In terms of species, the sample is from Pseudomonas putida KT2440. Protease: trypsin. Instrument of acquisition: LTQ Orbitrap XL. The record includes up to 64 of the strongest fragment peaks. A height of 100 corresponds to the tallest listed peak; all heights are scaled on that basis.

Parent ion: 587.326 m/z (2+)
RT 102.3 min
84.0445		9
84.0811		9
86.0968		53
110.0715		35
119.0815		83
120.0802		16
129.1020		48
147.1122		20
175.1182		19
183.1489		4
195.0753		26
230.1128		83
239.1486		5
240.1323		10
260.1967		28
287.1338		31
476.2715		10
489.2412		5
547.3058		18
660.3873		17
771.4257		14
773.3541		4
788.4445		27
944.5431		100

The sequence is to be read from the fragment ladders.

Precursor record: m/z 587.326 | charge 2+ | neutral mass 1172.637 Da.

y series, reading in from the C-terminus, initial value water plus a proton (19.018):
y1 147.1122: +128.0944 = K
y2 260.1967: +113.0845 = L/I
y4 476.2715: +216.0748 = tentatively D + T, or E + S, order unknown
y5 547.3058: +71.0343 = A
y6 660.3873: +113.0815 = L/I
y7 788.4445: +128.0572 = Q
y(n) 944.5431: +156.0986 = tentatively R, or G + V, order unknown
Step from the final y ion to the whole peptide (MH+): 229.10 = tentatively Q + T, order unknown

In the b series, reading runs from the N-terminus and begins at a proton (1.007):
b2 230.1128: +229.1055 = tentatively Q + T, order unknown
b3 287.1338: +57.0210 = G

Between the cleavages of b 287.1338 and y 788.4445, by the precursor mass: 99.07 = V

Result: [229.1055]GVQLA[216.0748]LK, incomplete where a mass is shown. Leu and Ile weigh the same, so both are written L.

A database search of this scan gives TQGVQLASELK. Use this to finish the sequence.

The gap of 229.1055 is TQ, calculated 229.106.
The gap of 216.0748 is SE, calculated 216.075.
The whole peptide comes to 1172.640 Da, against 1172.637 measured.

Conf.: 99%
Ion assignments: y1 147.1122, y2 260.1967, y4 476.2715, y5 547.3058, y6 660.3873, y7 788.4445, y9 944.5431, b2 230.1128, b3 287.1338, y1-H2O 129.1020, y7-NH3 771.4257, imm(E-H2O) 84.0445, imm(K-NH3) 84.0811, imm(L/I) 86.0968